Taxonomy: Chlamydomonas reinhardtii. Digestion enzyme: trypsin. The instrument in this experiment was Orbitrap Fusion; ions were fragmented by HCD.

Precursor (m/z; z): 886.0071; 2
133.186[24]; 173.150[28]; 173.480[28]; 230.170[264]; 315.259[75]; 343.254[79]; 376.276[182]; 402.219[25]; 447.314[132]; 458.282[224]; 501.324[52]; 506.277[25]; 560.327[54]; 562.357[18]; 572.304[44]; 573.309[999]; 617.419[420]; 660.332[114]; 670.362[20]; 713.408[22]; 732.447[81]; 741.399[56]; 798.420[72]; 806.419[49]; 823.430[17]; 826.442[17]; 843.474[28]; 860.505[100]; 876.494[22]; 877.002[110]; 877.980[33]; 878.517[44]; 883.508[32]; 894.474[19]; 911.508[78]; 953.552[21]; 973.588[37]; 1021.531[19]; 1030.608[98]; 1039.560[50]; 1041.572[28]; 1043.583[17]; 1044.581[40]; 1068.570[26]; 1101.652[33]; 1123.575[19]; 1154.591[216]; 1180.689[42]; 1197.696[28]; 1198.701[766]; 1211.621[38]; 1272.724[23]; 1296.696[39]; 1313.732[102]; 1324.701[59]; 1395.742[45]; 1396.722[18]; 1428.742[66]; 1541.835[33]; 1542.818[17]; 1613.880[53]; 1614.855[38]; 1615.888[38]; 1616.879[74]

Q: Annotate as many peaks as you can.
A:
ion	m/z
b_3	573.31
y_10	1198.70
y_4	617.42
intact tag	230.17
b_2	458.28
b_9	1154.59
y_1	376.28
y_2	447.31
precursor-18^2+	877.00
y_11	1313.73
y_6	860.51
y_8	1030.61
y_5	732.45
b_1	343.25
b_7	911.51
a_1	315.26
b_6	798.42
y_12	1428.74
b_11	1324.70
b_5	741.40
b_8	1039.56
b_12	1395.74
y_10-18	1180.69
y_11-17	1296.70
b_10	1211.62
y_7	973.59
y_9	1101.65
a_7	883.51
y_6-17	843.47
a_5	713.41
b_4	670.36

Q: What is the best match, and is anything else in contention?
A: [+229.1629]-IDDPAGLQDGLAK[+229.1629]
Estimated probability: 99%